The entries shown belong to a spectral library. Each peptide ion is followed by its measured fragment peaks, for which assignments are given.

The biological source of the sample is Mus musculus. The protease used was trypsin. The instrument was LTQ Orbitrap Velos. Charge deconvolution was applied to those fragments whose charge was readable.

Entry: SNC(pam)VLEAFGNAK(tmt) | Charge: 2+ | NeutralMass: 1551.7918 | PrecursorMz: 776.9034
ProductMz,rel_int,ion
104.017,0.056,
120.081,0.062,immonium F
147.059,0.745,
185.056,0.033,b2-NH3
202.082,0.174,b2
214.155,0.047,
230.170,0.431,whole tag
243.134,0.088,internal LE
246.127,0.169,internal C(pam)V-CO
254.077,0.104,
271.104,1.000,
274.122,0.138,internal C(pam)V
283.140,0.039,
289.098,0.043,internal NC(pam)
301.113,0.035,
314.172,0.033,internal LEA
325.151,0.078,
348.135,0.127,a3
352.162,0.055,
353.146,0.059,
359.100,0.037,b3-NH3
370.173,0.293,
376.129,0.411,b3
376.277,0.364,y1
387.208,0.045,internal C(pam)VL
430.175,0.042,
447.314,0.210,y2
475.198,0.033,b4
561.356,0.155,y3
618.377,0.562,y4
638.311,0.046,
686.439,0.227,
765.447,0.480,y5
785.514,0.042,
802.400,0.034,
836.483,0.417,y6
947.514,0.048,y7-H2O
948.495,0.033,y7-NH3
965.529,0.349,y7
1078.612,0.303,y8
Match confidence: 0.99

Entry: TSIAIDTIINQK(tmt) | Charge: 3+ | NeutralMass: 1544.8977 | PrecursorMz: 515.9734
ProductMz,rel_int,ion
132.077,0.046,
157.134,0.075,internal IA-CO
161.093,0.152,a2
185.129,0.093,internal IA
189.088,0.180,b2
217.083,0.049,internal DT
228.135,0.055,internal IN
230.171,0.111,whole tag
252.672,0.040,y2++
284.162,0.212,b3-H2O
292.175,0.049,
300.156,0.044,internal AID
302.172,0.123,b3
309.693,0.062,y3++
312.157,0.111,internal IDT-H2O
330.167,0.121,internal IDT
355.199,0.056,b4-H2O
373.209,0.273,b4
376.277,0.524,y1
383.195,0.097,
401.206,0.137,internal AIDT
468.285,0.084,b5-H2O
486.290,0.101,b5
487.308,0.114,y2-NH3
496.280,0.100,
504.336,0.420,y2
542.315,0.064,
571.271,0.065,
584.327,0.052,
589.286,0.040,
601.356,0.265,y3-NH3
612.327,0.049,
618.379,1.000,y3
629.348,0.168,
666.348,0.091,
684.359,0.194,b7-H2O
702.368,0.110,b7
714.440,0.193,y4-NH3
731.464,0.386,y4
742.434,0.044,
Match confidence: 0.99

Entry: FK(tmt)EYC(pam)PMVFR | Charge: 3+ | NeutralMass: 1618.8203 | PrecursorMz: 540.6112
ProductMz,rel_int,ion
101.083,0.042,
102.056,0.062,immonium E
104.017,0.067,
120.081,0.350,immonium F
136.076,0.507,immonium Y
147.059,0.273,
148.411,0.042,
202.697,0.049,
229.101,0.078,internal PM
230.171,0.165,whole tag
236.823,0.053,
239.175,0.060,
308.456,0.046,
325.177,0.058,y5++
325.654,0.042,
386.262,0.075,
421.263,0.072,y3
433.298,0.075,
457.905,0.047,
505.336,0.154,b2
510.810,0.049,
552.286,0.104,y4
634.378,0.360,b3
635.396,0.064,
649.350,1.000,y5
688.907,0.045,
694.942,0.048,
703.332,0.052,
707.358,0.051,
769.452,0.060,
770.399,0.047,
797.439,0.129,b4
823.395,0.135,y6
1563.923,0.049,
1617.027,0.153,
Match confidence: 0.90

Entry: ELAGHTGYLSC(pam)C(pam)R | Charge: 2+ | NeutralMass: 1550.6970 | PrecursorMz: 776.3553
ProductMz,rel_int,ion
110.071,1.000,immonium H
136.076,0.065,immonium Y
147.059,0.101,
167.093,0.211,internal GH-CO
175.119,0.137,y1
178.061,0.056,
194.093,0.102,
195.088,0.277,internal GH
197.129,0.088,
215.139,0.493,a2
238.130,0.066,
239.114,0.104,internal HT
243.134,0.139,b2
266.126,0.123,internal AGH
296.139,0.089,internal GHT
307.177,0.048,
322.141,0.055,internal TGY
332.139,0.162,y2-NH3
335.172,0.058,
349.166,0.077,y2
462.248,0.146,
480.257,0.158,a5
490.242,0.049,b5-H2O
506.186,0.097,y3-NH3
508.252,0.070,b5
523.213,0.067,y3
593.216,0.051,y4-NH3
610.245,0.223,y4
610.771,0.047,y10-H2O++
723.330,0.208,y5
886.394,0.155,y6
943.415,0.784,y7
1000.435,0.072,
1026.451,0.111,y8-H2O
1044.462,0.913,y8
1054.449,0.096,
1163.511,0.113,y9-H2O
1181.522,0.097,y9
1238.545,0.185,y10
1309.580,0.139,y11
Match confidence: 0.99